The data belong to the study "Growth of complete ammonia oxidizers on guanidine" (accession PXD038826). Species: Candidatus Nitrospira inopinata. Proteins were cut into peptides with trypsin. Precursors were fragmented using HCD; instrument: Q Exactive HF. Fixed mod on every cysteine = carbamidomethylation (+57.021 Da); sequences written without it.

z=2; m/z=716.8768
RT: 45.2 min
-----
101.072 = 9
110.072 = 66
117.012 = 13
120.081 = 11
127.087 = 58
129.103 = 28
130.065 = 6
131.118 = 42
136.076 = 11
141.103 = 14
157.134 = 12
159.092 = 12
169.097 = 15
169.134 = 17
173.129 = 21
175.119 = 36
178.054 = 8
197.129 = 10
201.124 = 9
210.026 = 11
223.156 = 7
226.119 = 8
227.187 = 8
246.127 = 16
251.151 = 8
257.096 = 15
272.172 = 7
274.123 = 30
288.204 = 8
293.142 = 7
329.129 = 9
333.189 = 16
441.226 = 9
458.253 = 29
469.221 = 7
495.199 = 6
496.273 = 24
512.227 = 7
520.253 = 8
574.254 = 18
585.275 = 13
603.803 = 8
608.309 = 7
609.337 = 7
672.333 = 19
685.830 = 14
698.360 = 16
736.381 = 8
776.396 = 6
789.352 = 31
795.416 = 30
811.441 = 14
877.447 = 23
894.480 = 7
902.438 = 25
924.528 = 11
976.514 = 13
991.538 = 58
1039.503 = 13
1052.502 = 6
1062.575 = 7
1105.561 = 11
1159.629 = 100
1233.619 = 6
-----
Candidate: LCPAPVWTYGIR, almost certain, 99%
Modifications: only the fixed ones; Theoretical neutral mass: 1431.7333 Da; Precursor error: +4.0 ppm; Explained intensity: 32%; Bond coverage: 8 of 11; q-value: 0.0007; Taxon: Candidatus Nitrospira
Fragment ions: immonium Y = 136.076, immonium W = 159.092, y1 = 175.119, a2 = 246.127, b2 = 274.123, y2 = 288.204, int. CPA = 329.129, y8++ = 496.273, y5 = 609.337, y6 = 795.416, y7 = 894.480, y8 = 991.538, y9 = 1062.575, y10 = 1159.629